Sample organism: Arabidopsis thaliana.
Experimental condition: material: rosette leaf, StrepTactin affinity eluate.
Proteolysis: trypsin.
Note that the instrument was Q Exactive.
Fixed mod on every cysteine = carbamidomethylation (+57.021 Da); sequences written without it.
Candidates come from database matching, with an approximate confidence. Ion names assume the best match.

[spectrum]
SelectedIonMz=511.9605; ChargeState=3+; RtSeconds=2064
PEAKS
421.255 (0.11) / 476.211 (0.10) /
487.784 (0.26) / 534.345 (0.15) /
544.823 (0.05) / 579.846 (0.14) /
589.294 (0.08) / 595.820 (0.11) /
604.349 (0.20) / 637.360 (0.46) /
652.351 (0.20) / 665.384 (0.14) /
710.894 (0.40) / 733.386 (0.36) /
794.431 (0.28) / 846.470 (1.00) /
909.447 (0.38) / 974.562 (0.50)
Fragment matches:
846.470 y7
974.562 y8
637.360 y11++
710.894 y12++
733.386 y6
487.784 y8++
579.846 y10++
Candidates, best first:
1. LFDALKLETQSLR [high]
Modified residues: none; Monoisotopic mass: 1532.8562 Da; Mass error: +2.2 ppm; Intensity explained: 63%; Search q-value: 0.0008